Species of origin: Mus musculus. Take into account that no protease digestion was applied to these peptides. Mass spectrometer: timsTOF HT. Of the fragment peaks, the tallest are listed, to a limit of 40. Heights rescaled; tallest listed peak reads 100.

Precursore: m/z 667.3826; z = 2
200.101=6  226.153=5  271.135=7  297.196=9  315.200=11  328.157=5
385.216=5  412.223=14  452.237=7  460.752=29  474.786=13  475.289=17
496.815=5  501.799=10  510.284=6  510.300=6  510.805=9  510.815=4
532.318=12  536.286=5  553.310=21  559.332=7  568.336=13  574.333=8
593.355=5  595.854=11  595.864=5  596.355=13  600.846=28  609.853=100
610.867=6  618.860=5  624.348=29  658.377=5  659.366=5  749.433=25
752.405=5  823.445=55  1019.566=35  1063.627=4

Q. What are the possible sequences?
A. AQAPKGAQAPVKAP
Probability correct: 0.99

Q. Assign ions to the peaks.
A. 200.101 b2, 226.153 int. PK, 271.135 b3, 315.200 y3, 412.223 b9 2+, 452.237 b10-NH3 2+, 460.752 b10 2+, 510.284 b11 2+, 532.318 y11 2+, 536.286 b6-NH3, 553.310 b6, 559.332 y12-NH3 2+, 574.333 b12 2+, 596.355 a7, 600.846 b13-H2O 2+, 609.853 b13 2+, 624.348 b7, 658.377 prec-H2O 2+, 752.405 b8, 823.445 b9, 1019.566 b11, 1063.627 y11

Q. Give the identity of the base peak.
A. Assignment for m/z 609.853: b13 2+, i.e. the first 13 residues (AQAPKGAQAPVKA), charge 2+.

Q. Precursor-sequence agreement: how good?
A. theoretical_mz=667.3830; error=-0.6 ppm.

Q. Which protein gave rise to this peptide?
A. Large ribosomal subunit protein eL29 (Rpl29, P47915), residues 147 to 160; number of other genes with the same peptide: 1.